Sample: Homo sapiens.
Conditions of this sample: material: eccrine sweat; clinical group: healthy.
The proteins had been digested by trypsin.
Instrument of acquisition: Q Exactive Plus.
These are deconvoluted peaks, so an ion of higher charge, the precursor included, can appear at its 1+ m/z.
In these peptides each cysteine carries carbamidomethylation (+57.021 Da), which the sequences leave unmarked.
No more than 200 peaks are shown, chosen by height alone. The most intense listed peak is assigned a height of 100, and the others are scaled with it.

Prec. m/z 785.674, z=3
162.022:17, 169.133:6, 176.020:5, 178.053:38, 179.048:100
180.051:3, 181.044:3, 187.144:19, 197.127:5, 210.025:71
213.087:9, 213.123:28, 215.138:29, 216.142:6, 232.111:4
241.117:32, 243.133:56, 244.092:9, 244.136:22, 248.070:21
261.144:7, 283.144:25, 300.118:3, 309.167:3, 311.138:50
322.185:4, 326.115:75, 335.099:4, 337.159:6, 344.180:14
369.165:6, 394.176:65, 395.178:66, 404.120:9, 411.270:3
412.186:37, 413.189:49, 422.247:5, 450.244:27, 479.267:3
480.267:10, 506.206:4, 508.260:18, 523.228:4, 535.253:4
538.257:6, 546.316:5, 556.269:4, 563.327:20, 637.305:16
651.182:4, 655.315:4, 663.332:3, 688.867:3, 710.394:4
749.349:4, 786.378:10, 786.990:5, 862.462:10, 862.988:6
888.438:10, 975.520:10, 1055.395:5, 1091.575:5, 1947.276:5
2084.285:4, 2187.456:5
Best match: SCSSSCVATDPDSIGAAHLIFC (high, 90%)
Modified residues: only the fixed ones
Elemental formula: C96H151N27O36S3
Explained intensity: 21%
Backbone bonds with an ion: 5 of 21
From protein: Secreted Ly-6/uPAR-related protein 1 (SLURP1, P55000)
Location: 72-93
Species: Homo sapiens
Measured neutral mass: 2354.000 Da
Specificity: one end was not made by the enzyme
Peak annotations: y1 = 179.048, y2 = 326.115, b2 = 248.070, y8 = 888.438, b4-H2O = 404.120, int GAAH = 337.159, b6-H2O = 651.182, b3 = 335.099, int AHL = 322.185, int PDS = 300.118, y1 13C = 180.051